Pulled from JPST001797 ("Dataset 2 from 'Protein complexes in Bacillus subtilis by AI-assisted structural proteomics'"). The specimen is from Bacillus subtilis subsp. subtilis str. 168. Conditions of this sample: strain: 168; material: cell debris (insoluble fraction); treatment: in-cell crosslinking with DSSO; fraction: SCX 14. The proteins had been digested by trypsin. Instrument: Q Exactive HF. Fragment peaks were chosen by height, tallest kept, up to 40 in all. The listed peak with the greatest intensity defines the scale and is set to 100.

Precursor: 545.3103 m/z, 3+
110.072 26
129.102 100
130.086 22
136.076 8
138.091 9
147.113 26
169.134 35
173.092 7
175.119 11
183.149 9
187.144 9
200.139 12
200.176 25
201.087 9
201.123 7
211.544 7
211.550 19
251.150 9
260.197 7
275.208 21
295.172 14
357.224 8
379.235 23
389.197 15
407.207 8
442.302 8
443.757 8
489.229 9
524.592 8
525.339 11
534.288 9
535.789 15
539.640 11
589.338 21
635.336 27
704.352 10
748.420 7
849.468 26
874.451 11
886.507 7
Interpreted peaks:
  129.10 y1-H2O
  635.34 y6
  147.11 y1
  849.47 y8
  130.09 y1-NH3
  275.21 y2
  589.34 b5
  295.17 b5^2+
  525.34 b5-CH4SO
  539.64 precursor-NH3^3+
  534.29 y5
  442.30 b4
  443.76 b8^2+
  748.42 y7
  886.51 b8
Proposed peptide: KTVLM[Oxidation]PVTITGSDKK, probability 0.99
Chemical formula: C71H128N18O23S
Monoisotopic mass: 1632.9120 Da
Mass error: -1.8 ppm
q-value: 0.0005
Protein: Putative membrane protein YdgH (ydgH, P96706)
Protein's organism: Bacillus subtilis
Neutral mass: 1632.909 Da
Stretches of unproven order: K1-L4, P6-V7, G11-D13